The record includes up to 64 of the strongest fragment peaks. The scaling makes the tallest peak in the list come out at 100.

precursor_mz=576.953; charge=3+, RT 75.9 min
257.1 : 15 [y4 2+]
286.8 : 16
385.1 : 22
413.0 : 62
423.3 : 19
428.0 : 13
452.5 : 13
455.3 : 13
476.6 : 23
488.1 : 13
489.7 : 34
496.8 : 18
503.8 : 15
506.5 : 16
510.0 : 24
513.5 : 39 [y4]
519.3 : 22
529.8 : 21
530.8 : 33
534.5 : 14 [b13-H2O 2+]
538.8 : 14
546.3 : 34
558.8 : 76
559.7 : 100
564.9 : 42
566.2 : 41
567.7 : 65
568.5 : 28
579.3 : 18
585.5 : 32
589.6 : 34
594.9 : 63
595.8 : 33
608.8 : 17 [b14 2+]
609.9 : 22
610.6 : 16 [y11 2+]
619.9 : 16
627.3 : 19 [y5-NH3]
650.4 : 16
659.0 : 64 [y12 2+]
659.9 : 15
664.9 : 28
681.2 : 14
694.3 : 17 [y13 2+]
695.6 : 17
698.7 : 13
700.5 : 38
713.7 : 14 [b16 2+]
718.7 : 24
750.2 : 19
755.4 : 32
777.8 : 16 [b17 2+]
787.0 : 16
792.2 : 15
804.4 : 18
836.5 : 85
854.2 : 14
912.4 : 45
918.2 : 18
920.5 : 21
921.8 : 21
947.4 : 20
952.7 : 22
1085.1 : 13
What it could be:
- AGGGVAPGFEGGQMPLQR: very likely
Modified residues: none
Chemical formula: C74H117N23O23S
Explained intensity: 13%
Bonds covered: 6 of 17
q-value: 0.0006
Organism: Desulfovibrio falkowii
Residues the ladder does not order: A1-V5, G8-M14, P15-L16

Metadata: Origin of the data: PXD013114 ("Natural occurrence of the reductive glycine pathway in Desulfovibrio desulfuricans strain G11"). Sample species: Desulfovibrio falkowii. Experimental condition: strain: G11 (DSM 7057); material: cells; medium: heterotrophic (acetate/H2/CO2/sulphate); time: late exponential phase. Cleavage enzyme: trypsin. The peptide ions were fragmented by CID; the mass spectrometer was LTQ Orbitrap. Fragments were measured at unit resolution, so match them within 0.5 m/z.